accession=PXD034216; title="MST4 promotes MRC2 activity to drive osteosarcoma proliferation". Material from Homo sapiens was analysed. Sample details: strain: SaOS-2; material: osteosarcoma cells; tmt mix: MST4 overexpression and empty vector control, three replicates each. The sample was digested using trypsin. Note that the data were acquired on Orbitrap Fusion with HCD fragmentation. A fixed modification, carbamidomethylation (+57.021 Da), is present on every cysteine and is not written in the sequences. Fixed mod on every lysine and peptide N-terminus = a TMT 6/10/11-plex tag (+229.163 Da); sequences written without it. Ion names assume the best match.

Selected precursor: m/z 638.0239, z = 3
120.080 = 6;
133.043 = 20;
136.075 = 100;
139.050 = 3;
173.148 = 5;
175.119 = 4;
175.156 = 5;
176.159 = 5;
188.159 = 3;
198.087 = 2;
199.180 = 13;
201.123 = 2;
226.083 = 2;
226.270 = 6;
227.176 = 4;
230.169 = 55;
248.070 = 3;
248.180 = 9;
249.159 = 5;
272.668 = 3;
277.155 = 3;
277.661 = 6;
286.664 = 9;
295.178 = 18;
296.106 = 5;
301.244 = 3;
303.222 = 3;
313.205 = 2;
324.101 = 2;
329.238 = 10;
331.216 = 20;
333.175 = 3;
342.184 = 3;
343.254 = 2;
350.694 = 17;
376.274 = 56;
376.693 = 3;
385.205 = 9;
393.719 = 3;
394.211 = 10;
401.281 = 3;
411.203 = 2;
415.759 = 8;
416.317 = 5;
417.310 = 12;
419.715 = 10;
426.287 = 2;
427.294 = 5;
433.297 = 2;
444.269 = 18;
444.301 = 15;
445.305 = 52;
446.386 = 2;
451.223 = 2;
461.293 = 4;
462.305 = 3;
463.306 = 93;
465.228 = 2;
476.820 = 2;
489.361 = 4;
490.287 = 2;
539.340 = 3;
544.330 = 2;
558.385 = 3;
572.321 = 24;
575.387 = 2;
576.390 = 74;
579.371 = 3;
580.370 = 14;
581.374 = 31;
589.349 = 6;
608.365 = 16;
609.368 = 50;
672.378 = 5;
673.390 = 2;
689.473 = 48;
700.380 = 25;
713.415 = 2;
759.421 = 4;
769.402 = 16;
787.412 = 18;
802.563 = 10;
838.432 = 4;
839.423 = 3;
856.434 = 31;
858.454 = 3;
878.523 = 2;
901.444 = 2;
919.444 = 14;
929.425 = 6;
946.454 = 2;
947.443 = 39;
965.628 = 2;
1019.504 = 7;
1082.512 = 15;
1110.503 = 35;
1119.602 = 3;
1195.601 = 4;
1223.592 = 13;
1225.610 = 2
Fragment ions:
ion	m/z
y1 +K	376.274
y2 +S	463.306
y3 +I	576.390
y4 +I	689.473
y5 +I	802.563
y6 +Y	965.628
b1 +V	329.238
b2 +D	444.269
b3 +Q	572.321
b4 +Q	700.380
b5 +S	787.412
b6 +C	947.443
b7 +Y	1110.503
b8 +I	1223.592
y3-H2O	558.385
b5-H2O	769.402
b6-H2O	929.425
a1	301.244
a3	544.330
a5	759.421
a6	919.444
a7	1082.512
a8	1195.601
int(II-CO)	199.180
int(IS)	201.123
int(II)	227.176
int(SC)	248.070
int(YI-CO)	249.159
int(YI)	277.155
int(CY-CO)	296.106
int(CY)	324.101
imm C(cam)	133.043
imm Y	136.075
cleaved tag	230.169
Proposed peptide: VDQQSCYIIISK
Estimated probability: 99%
Not ruled out: none close
PTMs: only the fixed ones | Formula: C79[13C]8H144N18[15N]2O25S | Calculated mass: 1911.0541 Da | Precursor mass error: -2.2 ppm | Share of listed intensity explained: 60% | Bond coverage: 11 of 11 | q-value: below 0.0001 | From protein: Rap guanine nucleotide exchange factor 6 (RAPGEF6, Q8TEU7) | Organism: Homo sapiens | Neutral mass: 1911.050 Da | Order not shown by the fragments: none